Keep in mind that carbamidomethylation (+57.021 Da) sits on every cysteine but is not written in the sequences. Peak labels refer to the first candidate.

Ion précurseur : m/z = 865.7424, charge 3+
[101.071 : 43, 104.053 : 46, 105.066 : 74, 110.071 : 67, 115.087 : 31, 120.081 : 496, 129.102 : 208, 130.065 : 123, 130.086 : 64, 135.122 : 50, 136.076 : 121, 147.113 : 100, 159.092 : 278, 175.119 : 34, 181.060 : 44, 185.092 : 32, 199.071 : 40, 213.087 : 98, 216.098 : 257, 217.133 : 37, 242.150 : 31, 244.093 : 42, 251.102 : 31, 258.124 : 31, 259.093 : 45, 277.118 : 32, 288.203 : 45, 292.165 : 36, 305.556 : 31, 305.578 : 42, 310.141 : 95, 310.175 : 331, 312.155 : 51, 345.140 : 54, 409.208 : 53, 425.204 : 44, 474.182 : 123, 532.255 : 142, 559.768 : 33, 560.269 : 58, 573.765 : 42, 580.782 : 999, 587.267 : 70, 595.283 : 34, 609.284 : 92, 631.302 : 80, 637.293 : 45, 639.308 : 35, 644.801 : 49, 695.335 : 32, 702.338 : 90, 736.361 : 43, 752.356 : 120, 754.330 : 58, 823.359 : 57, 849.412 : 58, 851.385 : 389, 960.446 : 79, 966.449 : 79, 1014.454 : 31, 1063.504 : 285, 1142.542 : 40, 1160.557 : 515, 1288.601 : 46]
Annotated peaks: 147.113 is y1, 310.175 is y2, 425.204 is y3, 695.335 is y6, 752.356 is y7, 966.449 is y9, 1063.504 is y10, 532.255 is y10^2+, 1160.557 is y11, 580.782 is y11^2+, 216.098 is b2, 345.140 is b3, 474.182 is b4, 587.267 is b5, 960.446 is b8, 573.765 is b9^2+, 609.284 is b10^2+, 1288.601 is b11, 644.801 is b11^2+, 129.102 is y1-H2O, 130.086 is y1-NH3, 292.165 is y2-H2O, 1142.542 is y11-H2O, 199.071 is b2-NH3, 185.092 is PD-CO internal, 213.087 is PD internal, 258.124 is WA internal, 259.093 is EE internal, 310.141 is PPD internal, 312.155 is PDV internal, 409.208 is PPDV internal, 101.071 is immonium Q, 104.053 is immonium M, 120.081 is immonium F, 136.076 is immonium Y, 159.092 is immonium W
Likeliest peptide: SQEEIKNMWAAFPPDVGGNVDYK
Est. probability: 99%
Molecular formula: C116H171N29O37S
Precursor mass error: -2.2 ppm
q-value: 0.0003

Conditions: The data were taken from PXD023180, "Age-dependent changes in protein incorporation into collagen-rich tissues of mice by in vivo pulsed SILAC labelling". The sample was sourced from Mus musculus. Recorded for this sample: treatment: pulsed SILAC heavy lysine diet. Cleaved with trypsin. The technique used to fragment the peptides was HCD.